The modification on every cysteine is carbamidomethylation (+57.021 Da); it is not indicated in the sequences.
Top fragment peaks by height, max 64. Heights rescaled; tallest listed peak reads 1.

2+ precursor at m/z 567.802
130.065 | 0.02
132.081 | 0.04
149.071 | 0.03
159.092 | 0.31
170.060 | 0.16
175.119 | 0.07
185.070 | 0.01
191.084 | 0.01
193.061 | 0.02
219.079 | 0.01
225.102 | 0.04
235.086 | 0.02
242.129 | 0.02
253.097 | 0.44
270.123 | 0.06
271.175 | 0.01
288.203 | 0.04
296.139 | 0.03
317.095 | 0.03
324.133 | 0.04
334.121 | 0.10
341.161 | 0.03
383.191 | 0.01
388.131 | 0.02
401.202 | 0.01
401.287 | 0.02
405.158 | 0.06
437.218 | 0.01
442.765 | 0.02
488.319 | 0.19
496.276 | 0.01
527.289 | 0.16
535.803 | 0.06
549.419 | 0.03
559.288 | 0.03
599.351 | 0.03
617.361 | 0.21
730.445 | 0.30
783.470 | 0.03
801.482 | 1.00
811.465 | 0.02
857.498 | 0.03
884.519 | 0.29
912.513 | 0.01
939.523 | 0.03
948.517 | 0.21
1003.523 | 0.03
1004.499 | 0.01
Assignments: 175.119 y1 +R, 288.203 y2 +L, 401.287 y3 +I, 488.319 y4 +S, 617.361 y5 +E, 730.445 y6 +L, 801.482 y7 +A, 948.517 y8 +M(+15.99), 334.121 b2 +WM(+15.99), 405.158 b3 +A, 271.175 y2-NH3, 599.351 y5-H2O, 783.470 y7-H2O, 884.519 y8-CH4SO, 270.123 b2-CH4SO, 341.161 b3-CH4SO, 535.803 precursor-CH4SO^2, 559.288 precursor-NH3^2, 191.084 internal-M(+15.99)A-CO, 219.079 internal-M(+15.99)A, 401.202 internal-ALES, 159.092 imm W
Likeliest peptide: WM(+15.99)ALESILR (prob. 99%)
Mods: oxidation on M2; Chemical formula: C51H83N13O14S; Calculated monoisotopic mass: 1133.5903 Da; Organism: Homo sapiens; Measured neutral mass: 1133.589 Da

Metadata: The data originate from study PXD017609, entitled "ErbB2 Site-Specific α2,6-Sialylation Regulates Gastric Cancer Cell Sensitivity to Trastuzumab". Sample: Homo sapiens. Experimental condition: material: ErbB2 immunoprecipitate, gel band. Proteolysis: trypsin. Mass spectrometer Orbitrap Fusion, fragmentation HCD.